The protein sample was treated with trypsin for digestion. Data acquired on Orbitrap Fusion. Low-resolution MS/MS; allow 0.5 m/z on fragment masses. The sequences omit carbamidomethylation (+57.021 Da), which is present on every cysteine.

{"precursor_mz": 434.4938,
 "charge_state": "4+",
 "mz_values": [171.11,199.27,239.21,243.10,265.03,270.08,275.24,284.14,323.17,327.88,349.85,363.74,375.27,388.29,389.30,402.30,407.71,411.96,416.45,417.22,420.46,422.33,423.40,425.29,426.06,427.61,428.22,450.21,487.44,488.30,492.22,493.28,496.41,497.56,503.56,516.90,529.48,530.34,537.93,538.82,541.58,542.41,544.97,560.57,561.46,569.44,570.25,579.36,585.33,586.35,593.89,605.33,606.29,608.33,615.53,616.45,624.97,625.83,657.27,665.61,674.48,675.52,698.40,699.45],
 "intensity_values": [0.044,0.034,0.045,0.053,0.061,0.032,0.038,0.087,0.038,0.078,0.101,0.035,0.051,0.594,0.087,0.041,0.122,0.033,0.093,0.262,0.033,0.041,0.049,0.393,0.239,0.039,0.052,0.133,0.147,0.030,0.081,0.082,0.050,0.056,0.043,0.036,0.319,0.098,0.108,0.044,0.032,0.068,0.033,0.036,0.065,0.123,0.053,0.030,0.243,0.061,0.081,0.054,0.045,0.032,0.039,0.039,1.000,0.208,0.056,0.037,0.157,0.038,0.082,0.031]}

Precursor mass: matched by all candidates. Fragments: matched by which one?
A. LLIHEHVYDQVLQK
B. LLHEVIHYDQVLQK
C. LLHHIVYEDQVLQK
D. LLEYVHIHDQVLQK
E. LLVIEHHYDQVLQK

Answer: A

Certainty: secure, 99%
Peak labels: 275.24: y2+, 388.29: y3+, 389.30: y3+ isotope, 417.22: b10+++, 450.21: b11+++, 487.44: y4+, 488.30: y4+ isotope, 615.53: y5+, 624.97: b10++, 674.48: b11++, 698.40: y11++